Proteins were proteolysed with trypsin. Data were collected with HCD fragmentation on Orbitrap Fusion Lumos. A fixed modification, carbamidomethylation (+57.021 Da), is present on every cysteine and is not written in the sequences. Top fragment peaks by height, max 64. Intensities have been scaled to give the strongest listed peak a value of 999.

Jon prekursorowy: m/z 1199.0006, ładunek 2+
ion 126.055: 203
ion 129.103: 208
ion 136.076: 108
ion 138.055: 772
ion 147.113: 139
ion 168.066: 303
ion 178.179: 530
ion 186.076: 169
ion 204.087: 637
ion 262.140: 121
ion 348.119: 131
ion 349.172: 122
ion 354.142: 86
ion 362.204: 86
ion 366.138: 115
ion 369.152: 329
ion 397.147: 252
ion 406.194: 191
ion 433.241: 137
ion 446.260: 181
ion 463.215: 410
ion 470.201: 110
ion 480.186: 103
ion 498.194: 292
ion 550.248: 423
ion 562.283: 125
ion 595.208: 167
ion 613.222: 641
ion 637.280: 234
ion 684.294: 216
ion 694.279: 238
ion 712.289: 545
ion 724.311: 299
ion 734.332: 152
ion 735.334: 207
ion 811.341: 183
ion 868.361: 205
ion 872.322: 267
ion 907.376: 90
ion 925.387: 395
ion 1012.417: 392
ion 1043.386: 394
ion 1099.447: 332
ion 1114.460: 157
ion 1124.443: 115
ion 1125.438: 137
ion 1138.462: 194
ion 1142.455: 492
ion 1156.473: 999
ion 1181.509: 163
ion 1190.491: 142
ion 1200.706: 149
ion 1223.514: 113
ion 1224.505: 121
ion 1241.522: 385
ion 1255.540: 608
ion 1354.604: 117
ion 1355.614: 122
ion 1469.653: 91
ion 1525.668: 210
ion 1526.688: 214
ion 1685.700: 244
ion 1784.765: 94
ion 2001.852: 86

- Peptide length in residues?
  26 residues in total.

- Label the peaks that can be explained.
  147.11	y1 +K
262.14	y2 +D
349.17	y3 +S
406.19	y4 +G
463.22	y5 +G
550.25	y6 +S
637.28	y7 +S
724.31	y8 +S
811.34	y9 +S
868.36	y10 +G
925.39	y11 +G
1012.42	y12 +S
1099.45	y13 +S
1156.47	y14 +G
1255.54	y15 +V
1354.60	y16 +V
1525.67	y18 +GN
1685.70	y19 +C
1784.77	y20 +V
397.15	b4
498.19	b5 +T
613.22	b6 +D
712.29	b7 +V
872.32	b8 +C
1043.39	b10 +GN
1142.46	b11 +V
1241.52	b12 +V
129.10	y1-H2O
907.38	y11-H2O
1138.46	y14-H2O
480.19	b5-H2O
595.21	b6-H2O
694.28	b7-H2O
1124.44	b11-H2O
1223.51	b12-H2O
1224.51	b12-NH3
369.15	a4
470.20	a5
684.29	a7
1114.46	a11
1190.49	prec-NH3^2
354.14	internal-DHT
1125.44	b11-H2O iso1
1355.61	y16 iso1

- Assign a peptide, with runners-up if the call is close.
  GSDHTDVCGNVVGSSGGSSSSGGSDK
Confidence in the match: 99%